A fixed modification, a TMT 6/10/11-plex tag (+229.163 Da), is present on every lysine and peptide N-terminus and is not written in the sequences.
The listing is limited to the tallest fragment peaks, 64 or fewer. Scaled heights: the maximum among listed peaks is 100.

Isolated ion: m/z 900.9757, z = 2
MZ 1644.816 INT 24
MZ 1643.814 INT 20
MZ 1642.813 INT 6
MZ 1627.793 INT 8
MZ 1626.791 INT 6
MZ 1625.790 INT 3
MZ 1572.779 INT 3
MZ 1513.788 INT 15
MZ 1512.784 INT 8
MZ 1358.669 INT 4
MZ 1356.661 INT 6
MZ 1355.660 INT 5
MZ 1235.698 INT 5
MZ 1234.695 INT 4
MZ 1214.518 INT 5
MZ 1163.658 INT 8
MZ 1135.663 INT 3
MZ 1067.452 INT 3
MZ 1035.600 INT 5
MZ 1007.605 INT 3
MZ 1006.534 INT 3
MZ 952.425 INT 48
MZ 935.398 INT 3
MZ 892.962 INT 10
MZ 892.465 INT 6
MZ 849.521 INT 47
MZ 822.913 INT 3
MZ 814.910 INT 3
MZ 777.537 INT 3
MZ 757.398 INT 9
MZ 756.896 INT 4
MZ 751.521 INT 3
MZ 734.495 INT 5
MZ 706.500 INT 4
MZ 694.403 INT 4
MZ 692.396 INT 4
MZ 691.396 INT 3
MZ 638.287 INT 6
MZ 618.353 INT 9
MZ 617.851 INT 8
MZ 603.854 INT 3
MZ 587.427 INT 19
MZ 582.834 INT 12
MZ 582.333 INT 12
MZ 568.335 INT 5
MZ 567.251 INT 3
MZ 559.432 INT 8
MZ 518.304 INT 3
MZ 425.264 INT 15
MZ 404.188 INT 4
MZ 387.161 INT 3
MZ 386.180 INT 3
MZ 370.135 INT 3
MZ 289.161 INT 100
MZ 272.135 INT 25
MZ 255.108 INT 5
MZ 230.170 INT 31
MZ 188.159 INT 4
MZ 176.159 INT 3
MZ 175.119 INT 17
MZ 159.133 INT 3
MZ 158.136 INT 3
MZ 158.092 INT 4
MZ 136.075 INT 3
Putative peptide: KFDWQAYDNR, secure, 99%
Formula: C77[13C]8H123N19[15N]2O22; Theoretical neutral mass: 1799.9361 Da; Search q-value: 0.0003; Precursor neutral mass: 1799.937 Da; Stretches of unproven order: none
Annotated peaks:
imm. Y 136.075
y1-NH3 158.092
y1 175.119
cleaved tag 230.170
y2-NH3 272.135
y2 289.161
y3-H2O 386.180
y3-NH3 387.161
y3 404.188
a1 559.432
y4 567.251
b5^2 582.333
b5^2 iso1 582.834
b1 587.427
b6^2 617.851
b6^2 iso1 618.353
y5 638.287
a2 706.500
b2 734.495
b8^2 756.896
b3 849.521
precursor-NH3^2 892.465
precursor-NH3^2 iso1 892.962
y7-NH3 935.398
y7 952.425
a4 1007.605
b4 1035.600
y8 1067.452
a5 1135.663
b5 1163.658
y9 1214.518
b6 1234.695
b6 iso1 1235.698
b8 1512.784

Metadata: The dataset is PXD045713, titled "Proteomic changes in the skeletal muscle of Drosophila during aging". Species sampled: Drosophila melanogaster. Experimental condition: run type: fraction series; strain: w1118; material: thorax (skeletal muscle), male; mixed conditions: age 1 week and 8 weeks; fraction: 3. Protein digestion was performed with trypsin. Measured on Orbitrap Fusion (HCD).